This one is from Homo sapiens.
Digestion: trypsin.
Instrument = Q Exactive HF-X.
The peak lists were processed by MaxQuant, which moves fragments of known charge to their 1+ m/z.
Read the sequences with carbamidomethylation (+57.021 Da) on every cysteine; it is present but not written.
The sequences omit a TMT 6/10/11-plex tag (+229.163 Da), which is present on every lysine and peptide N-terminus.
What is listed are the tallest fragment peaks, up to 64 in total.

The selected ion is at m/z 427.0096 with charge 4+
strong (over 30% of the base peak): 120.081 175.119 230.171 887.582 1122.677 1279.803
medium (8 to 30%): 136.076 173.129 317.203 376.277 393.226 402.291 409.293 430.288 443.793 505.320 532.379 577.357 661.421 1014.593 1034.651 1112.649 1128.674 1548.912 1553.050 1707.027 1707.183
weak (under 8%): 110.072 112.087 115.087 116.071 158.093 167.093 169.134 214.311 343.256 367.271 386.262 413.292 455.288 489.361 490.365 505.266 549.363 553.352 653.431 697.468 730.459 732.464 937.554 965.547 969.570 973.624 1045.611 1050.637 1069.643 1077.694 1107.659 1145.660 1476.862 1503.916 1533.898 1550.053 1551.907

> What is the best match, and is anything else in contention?
SLFPVRDEKR
Certainty: very high, 99%

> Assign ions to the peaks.
112.087 imm. R-NH3; 120.081 imm. F; 158.093 y1-NH3; 175.119 y1; 230.171 tag ion; 317.203 b1; 402.291 a2; 430.288 b2; 532.379 y2; 549.363 a3; 577.357 b3; 661.421 y3; 1014.593 y6-NH3; 1128.674 y7

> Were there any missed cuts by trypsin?
Total missed: 2 (after R6 and K9).

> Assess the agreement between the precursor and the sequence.
Error +0.3 ppm vs. calculated m/z 427.0095.

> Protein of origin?
Kinesin-like protein KIF13B (KIF13B, Q9NQT8), residues 1467 to 1476.

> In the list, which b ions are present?
b1, b2 and b3.